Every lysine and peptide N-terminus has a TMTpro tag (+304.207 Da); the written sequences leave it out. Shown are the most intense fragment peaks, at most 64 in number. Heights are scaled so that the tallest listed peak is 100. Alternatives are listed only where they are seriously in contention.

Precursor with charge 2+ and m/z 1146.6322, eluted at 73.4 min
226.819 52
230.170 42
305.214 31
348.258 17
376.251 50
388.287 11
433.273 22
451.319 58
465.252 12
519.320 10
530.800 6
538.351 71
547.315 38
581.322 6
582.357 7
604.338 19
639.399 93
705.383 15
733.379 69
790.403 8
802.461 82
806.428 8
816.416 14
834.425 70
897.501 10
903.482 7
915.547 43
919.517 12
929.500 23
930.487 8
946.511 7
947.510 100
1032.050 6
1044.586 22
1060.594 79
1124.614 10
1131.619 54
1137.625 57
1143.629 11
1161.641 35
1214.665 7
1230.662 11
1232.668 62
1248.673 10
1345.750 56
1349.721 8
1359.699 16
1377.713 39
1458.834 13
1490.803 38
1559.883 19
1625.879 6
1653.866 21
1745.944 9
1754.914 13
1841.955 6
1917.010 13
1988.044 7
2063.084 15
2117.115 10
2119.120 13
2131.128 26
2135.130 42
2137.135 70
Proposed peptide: AGNGETILTSELYTSK
Chance of being right: 99%
Close rivals: none found
Precursor mass error: -0.3 ppm
Share of listed intensity explained: 79%
Bond coverage: 15 of 15
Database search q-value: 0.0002
Measured neutral mass: 2291.250 Da
Order taken from the database: none
Fragment annotation: 305.214 intact tag; 348.258 a1; 376.251 b1; 433.273 b2; 451.319 y1; 519.320 a3; 538.351 y2; 547.315 b3; 604.338 b4; 639.399 y3; 705.383 a5; 733.379 b5; 802.461 y4; 806.428 a6; 816.416 b6-H2O; 834.425 b6; 915.547 y5; 919.517 a7; 929.500 b7-H2O; 947.510 b7; 1044.586 y6; 1060.594 b8; 1131.619 y7; 1137.625 parent-H2O++; 1143.629 b9-H2O; 1161.641 b9; 1214.665 y8-H2O; 1230.662 b10-H2O; 1232.668 y8; 1248.673 b10; 1345.750 y9; 1349.721 a11; 1359.699 b11-H2O; 1377.713 b11; 1458.834 y10; 1490.803 b12; 1559.883 y11; 1653.866 b13; 1745.944 y13; 1754.914 b14; 1841.955 b15; 1917.010 y15

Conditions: Protein cleavage by trypsin. Acquisition instrument: Orbitrap Fusion Lumos.